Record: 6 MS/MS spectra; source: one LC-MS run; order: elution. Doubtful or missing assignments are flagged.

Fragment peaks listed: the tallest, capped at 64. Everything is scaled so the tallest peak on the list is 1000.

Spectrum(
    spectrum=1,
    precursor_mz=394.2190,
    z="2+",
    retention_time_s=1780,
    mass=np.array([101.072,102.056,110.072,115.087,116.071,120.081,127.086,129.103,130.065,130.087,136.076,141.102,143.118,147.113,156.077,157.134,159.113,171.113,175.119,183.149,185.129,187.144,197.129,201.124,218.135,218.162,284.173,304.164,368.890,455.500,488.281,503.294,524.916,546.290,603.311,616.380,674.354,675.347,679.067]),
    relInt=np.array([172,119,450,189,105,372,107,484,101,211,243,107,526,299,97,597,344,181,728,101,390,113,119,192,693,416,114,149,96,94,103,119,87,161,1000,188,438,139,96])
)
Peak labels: 175.119 [y1 +R]; 304.164 [y2 +E]; 546.290 [y4 +IE]; 603.311 [y5 +G]; 674.354 [y6 +A]; 185.129 [b2 +LA]; 157.134 [a2]; 102.056 [E immonium]
Rank 1: LAGIEER, probability 0.85; or none of these, probability 0.15
Formula: C33H58N10O12 | Calculated monoisotopic mass: 786.4236 Da | Mass error: -0.2 ppm | Share of listed intensity explained: 35% | Backbone bonds with an ion: 5 of 6 | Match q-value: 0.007

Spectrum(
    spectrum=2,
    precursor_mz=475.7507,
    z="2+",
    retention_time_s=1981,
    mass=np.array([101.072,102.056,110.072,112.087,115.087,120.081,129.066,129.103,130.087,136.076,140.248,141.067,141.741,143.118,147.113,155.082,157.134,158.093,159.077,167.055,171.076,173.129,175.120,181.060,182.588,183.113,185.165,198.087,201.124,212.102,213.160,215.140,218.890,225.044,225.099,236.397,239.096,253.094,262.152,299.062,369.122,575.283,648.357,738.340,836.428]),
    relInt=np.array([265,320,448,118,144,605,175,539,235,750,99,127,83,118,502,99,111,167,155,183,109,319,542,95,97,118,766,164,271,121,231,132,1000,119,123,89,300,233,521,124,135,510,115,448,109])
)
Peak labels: 175.120 [y1 +R]; 262.152 [y2 +S]; 575.283 [y5 +PTD]; 738.340 [y6 +Y]; 213.160 [b2 +VI]; 158.093 [y1-NH3]; 185.165 [a2]; 112.087 [R-NH3 immonium]; 136.076 [Y immonium]
Rank 1: VIYPTDSR, probability 0.65; or none of these, probability 0.35

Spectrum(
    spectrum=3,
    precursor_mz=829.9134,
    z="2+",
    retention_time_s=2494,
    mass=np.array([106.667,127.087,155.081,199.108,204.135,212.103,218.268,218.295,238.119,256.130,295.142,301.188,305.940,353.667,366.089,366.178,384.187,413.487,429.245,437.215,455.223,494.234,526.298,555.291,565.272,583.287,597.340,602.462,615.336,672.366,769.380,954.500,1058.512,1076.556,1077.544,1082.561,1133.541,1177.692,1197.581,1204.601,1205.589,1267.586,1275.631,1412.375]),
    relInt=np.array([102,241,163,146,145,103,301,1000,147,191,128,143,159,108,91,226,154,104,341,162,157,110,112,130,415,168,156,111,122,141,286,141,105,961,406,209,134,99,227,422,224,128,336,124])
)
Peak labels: -
Rank 1: no reliable match

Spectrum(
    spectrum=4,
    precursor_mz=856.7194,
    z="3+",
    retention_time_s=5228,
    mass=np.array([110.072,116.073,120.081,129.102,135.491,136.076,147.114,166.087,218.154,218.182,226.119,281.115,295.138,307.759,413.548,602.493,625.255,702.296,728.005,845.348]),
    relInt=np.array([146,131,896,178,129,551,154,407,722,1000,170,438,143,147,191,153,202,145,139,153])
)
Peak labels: -
Rank 1: none found

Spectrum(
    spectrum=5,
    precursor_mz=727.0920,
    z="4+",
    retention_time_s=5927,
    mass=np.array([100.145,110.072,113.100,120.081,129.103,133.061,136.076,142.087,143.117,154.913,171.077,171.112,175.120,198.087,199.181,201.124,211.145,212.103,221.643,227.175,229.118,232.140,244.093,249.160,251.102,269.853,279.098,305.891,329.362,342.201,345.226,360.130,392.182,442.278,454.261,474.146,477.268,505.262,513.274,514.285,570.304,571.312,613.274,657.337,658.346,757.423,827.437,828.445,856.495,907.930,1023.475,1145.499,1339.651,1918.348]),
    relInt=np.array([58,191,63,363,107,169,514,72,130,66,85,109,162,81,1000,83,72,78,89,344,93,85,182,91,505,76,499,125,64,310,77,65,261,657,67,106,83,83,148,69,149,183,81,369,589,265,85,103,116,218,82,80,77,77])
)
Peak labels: -
Rank 1: no confident match

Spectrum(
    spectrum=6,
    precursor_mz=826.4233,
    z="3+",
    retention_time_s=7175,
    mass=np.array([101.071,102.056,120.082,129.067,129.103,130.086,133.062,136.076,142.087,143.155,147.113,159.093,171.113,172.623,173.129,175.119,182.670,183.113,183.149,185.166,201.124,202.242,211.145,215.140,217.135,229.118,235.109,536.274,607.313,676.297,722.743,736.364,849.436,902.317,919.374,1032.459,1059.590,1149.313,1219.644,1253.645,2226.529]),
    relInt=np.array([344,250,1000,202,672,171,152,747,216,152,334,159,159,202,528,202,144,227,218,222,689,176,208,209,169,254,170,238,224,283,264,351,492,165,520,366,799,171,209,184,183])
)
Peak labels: -
Rank 1: no confident match

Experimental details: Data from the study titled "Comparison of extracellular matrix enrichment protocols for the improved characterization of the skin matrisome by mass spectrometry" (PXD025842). The sample comes from Mus musculus. The study compares four protocols for enriching extracellular matrix proteins from mouse back skin (compartmental enrichment, chemical decellularization, enzymatic decellularization with phospholipase A2, and detergent solubility profiling) against total skin lysates. Each protocol yields several sequential extraction-buffer fractions plus an insoluble pellet, all analysed by proteomics. Three mice were processed in parallel with all protocols. Sample details: material: back skin; extract: enzymatic decellularization (phospholipase A2). Digestion: trypsin. The instrument was Q Exactive HF.